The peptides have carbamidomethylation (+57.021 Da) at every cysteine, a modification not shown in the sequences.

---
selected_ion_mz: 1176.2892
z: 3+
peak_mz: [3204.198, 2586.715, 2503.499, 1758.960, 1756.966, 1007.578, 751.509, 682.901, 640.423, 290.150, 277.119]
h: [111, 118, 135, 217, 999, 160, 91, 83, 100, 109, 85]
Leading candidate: FAALNSAVWSGGSFIYVPPNVKVDLPLQAYFR
Estimated confidence: 60%
Observed mass: 3525.846 Da
Ions assigned: 290.15 -> b3; 1007.58 -> y8; 1756.97 -> y15

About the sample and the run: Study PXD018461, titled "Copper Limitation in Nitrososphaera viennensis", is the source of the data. The biological source of the sample is Nitrososphaera viennensis EN76. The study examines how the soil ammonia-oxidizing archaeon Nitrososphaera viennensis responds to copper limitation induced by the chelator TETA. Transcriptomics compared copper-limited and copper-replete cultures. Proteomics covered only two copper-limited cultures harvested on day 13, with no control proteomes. The sample: strain: EN76; material: cells; treatment: copper limitation (TETA chelator); time: 13 days; extract: TRIzol protein extract. The proteins had been digested by trypsin. Run on Q Exactive Plus. Multiply charged fragments may be listed at their singly charged m/z, since the data were charge-deconvoluted.